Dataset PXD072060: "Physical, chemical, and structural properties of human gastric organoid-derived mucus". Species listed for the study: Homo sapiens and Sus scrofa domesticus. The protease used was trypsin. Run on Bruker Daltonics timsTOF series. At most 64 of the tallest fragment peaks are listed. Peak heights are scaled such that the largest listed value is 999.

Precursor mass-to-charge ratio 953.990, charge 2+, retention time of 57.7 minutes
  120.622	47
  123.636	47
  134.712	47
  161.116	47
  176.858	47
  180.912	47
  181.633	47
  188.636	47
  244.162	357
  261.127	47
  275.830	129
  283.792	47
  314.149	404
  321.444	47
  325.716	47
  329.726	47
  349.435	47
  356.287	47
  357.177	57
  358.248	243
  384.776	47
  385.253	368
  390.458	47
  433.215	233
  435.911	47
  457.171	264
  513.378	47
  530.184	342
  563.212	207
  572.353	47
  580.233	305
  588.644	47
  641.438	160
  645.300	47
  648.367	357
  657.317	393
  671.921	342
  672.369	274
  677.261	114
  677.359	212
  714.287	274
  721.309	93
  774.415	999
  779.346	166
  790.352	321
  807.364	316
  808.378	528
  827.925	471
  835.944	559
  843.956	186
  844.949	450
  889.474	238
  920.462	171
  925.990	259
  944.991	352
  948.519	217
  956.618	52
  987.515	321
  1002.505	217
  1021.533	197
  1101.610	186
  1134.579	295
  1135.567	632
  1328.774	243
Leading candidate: GYPDFNLIVNPYEPIR - strong
Modified residues: none | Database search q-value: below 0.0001 | Protein: 2'-5'-oligoadenylate synthase-like protein (OASL, Q15646) | Organism: Homo sapiens | Precursor neutral mass: 1905.965 Da | Stretches of unproven order: G1-Y2, P3-F5, N6-L7, V9-N10, Y12-E13, P14-R16
Ions assigned: 385.25: y3 +PIR, 677.36: y5 +YE, 774.42: y6 +P, 987.52: y8 +VN, 843.96: y14++, 580.23: b5, 807.36: b7 +NL, 920.46: b8 +I, 677.26: b6-NH3, 790.35: b7-NH3, 1002.51: b9-NH3, 944.99: prec-H2O++